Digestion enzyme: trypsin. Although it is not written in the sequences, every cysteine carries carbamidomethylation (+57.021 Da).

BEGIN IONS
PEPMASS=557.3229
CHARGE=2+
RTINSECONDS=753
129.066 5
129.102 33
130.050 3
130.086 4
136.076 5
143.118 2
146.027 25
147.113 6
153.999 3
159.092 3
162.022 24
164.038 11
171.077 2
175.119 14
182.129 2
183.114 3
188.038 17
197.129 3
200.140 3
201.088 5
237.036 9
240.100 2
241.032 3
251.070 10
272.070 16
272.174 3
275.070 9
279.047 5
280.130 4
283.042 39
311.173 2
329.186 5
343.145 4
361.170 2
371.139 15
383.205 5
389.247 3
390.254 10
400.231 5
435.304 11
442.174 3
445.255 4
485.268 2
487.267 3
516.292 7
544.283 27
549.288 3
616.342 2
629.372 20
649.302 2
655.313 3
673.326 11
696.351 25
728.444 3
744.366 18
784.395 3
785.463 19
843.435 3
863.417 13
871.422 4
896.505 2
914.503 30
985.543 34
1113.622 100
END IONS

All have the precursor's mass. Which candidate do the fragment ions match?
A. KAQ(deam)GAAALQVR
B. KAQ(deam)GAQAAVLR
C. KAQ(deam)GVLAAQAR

C, that is, KAQ(deam)GVLAAQAR.

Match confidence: almost certain, 99%
Marked peaks: 175.119 (y1), 182.129 (b2-H2O), 183.114 (b2-NH3), 200.140 (b2), 311.173 (b3-H2O), 329.186 (b3), 445.255 (y4), 485.268 (b5), 516.292 (y5), 629.372 (y6), 728.444 (y7), 785.463 (y8), 914.503 (y9), 985.543 (y10)